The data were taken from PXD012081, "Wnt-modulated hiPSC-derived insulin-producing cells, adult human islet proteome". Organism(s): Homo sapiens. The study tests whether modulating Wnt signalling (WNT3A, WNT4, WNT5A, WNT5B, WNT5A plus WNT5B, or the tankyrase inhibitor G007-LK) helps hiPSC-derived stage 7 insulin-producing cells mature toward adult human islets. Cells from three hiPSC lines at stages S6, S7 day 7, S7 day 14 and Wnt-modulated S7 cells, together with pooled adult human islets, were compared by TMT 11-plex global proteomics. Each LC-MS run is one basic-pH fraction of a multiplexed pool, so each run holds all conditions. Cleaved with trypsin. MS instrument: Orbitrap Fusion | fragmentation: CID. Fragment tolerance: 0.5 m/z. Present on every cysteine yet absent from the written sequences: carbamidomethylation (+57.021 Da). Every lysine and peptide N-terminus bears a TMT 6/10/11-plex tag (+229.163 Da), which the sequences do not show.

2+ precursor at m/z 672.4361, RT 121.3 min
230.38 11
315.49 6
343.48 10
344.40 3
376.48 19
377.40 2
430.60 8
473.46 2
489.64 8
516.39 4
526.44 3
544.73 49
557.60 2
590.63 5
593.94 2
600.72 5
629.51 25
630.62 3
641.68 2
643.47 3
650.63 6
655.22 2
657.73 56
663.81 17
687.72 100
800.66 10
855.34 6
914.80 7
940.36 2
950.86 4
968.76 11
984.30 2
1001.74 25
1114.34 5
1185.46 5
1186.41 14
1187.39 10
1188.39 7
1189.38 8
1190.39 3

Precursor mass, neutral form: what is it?
1342.858 Da [(m/z − 1.00728) × 2].

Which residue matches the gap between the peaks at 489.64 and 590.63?
Peak-to-peak difference 100.99; matches threonine (T), residue mass 101.05.

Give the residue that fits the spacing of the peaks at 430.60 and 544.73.
The match is asparagine (N): gap 114.13, residue mass 114.04.

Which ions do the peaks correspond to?
376.48 is y1 +K | 489.64 is y2 +I | 590.63 is y3 +T | 687.72 is y4 +P | 800.66 is y5 +I | 914.80 is y6 +N | 1001.74 is y7 +S | 343.48 is b1 +L | 430.60 is b2 +S | 544.73 is b3 +N | 657.73 is b4 +I | 968.76 is b7 +PTI | 526.44 is b3-H2O | 950.86 is b7-H2O | 315.49 is a1 | 516.39 is a3 | 629.51 is a4 | 663.81 is precursor-H2O++ | 377.40 is y1 isotope

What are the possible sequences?
  LSNIPTIK, near certain

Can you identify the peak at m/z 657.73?
The ion observed at m/z 657.73 is b4. It represents the first 4 residues (LSNI), charge 1+.

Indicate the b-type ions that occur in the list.
b1, b2, b3, b4 and b7.